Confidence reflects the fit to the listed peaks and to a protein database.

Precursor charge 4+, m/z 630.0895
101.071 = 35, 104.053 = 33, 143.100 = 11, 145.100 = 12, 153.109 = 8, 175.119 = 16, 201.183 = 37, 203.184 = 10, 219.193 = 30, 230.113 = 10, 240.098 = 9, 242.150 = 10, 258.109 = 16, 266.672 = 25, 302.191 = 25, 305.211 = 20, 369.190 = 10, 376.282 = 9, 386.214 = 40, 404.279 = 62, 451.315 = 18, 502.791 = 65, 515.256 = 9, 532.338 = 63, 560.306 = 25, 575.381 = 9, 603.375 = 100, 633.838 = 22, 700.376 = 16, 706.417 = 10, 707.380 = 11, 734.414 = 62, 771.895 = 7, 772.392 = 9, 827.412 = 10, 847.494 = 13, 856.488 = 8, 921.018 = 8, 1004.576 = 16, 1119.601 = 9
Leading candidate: (+304.21)-VQAMIQEFFN(+0.98)GK(+304.21)EPNR (prob. 99%)
PTMs: an iTRAQ 8-plex tag on the N-terminus, deamidation on N10 and an iTRAQ 8-plex tag on K12 | Chemical formula: C98[13C]14H177N29[15N]2O32S | Precursor mass error: -0.7 ppm | Bond coverage: 12 of 15 | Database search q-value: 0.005 | Order not fixed by the main ion series: E7-F8, G11-K12, P14-N15
Assigned peaks: 603.375 -> b3; 502.791 -> y6^2; 532.338 -> b2; 734.414 -> b4; 404.279 -> b1; 386.214 -> y3; 101.071 -> Imm-Q; 104.053 -> Imm-M; 560.306 -> y7^2; 633.838 -> y8^2; 305.211 -> intact tag; 175.119 -> y1; 1004.576 -> y6; 258.109 -> int(QE); 847.494 -> b5; 230.113 -> int(QE-CO); 706.417 -> a4; 827.412 -> y11-NH3^2; 369.190 -> y3-NH3; 242.150 -> int(IQ); 240.098 -> int(QE-H2O); 772.392 -> y10^2 M+1; 376.282 -> a1; 515.256 -> y4; 1119.601 -> y7; 575.381 -> a3; 771.895 -> y10^2

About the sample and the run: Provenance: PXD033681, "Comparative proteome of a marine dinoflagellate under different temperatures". The sample was prepared from Prorocentrum donghaiense. Trizol protein extraction, reduction/alkylation, trypsin digestion, C18 desalting, iTRAQ 8-plex labelling, high-pH reversed-phase fractionation, nano-LC-MS/MS on a Q Exactive. Sample conditions: material: cells; medium: K medium in filtered seawater (30 psu); itraq mix: 19, 22, 25 and 28 °C, two biological replicates each. Digestion of the proteins employed trypsin. Fragmentation by HCD; spectra measured on Q Exactive.